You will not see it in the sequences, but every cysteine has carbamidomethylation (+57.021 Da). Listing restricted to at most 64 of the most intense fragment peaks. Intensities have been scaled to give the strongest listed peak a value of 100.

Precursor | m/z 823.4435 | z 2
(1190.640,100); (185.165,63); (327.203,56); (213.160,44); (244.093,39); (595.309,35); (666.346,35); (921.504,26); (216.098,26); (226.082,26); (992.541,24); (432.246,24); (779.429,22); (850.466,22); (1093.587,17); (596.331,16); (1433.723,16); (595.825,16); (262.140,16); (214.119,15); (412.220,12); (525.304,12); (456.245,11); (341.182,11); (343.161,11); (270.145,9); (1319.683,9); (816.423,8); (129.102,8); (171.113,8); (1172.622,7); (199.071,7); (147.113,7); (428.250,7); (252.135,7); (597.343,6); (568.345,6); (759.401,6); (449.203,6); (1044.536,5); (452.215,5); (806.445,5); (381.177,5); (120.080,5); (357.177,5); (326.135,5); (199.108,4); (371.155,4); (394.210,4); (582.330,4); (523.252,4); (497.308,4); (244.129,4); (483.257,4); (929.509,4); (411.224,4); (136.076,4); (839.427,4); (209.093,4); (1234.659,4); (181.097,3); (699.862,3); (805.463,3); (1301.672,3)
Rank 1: IVNEPTAAALAYGIDK [firm]
Elemental formula: C74H120N18O24
Explained intensity: 87%
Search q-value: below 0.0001
From protein: Chaperone protein DnaK (dnaK, A0A2G8I9B2)
Organism: Prevotella intermedia
Peak annotations: 147.11 y1, 262.14 y2, 432.25 y4, 595.31 y5, 666.35 y6, 779.43 y7, 850.47 y8, 921.50 y9, 992.54 y10, 1093.59 y11, 1190.64 y12, 595.83 y12^2, 1319.68 y13, 1433.72 y14, 213.16 b2, 327.20 b3, 456.25 b4, 129.10 y1-H2O, 244.13 y2-H2O, 1172.62 y12-H2O, 1301.67 y13-H2O, 185.17 a2, 428.25 a4, 171.11 int GI, 181.10 int PT-H2O, 199.11 int PT, 214.12 int VN, 216.10 int NE-CO, 226.08 int NE-H2O, 244.09 int NE, 252.14 int PTA-H2O, 270.15 int PTA, 341.18 int PTAA, 343.16 int VNE, 412.22 int PTAAA, 449.20 int YGID, 525.30 int PTAAAL, 136.08 immonium Y, 596.33 y12^2 isotope

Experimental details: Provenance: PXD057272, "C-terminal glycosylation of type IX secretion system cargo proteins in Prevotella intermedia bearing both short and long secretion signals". Sample from Prevotella intermedia ATCC 25611 = DSM 20706. The sample: strain: ATCC 25611; medium: brain-heart infusion and tryptic soy broth with hemin, vitamin K and cysteine; time: 24 h growth. Protease used: trypsin. Which instrument? Orbitrap Fusion Lumos.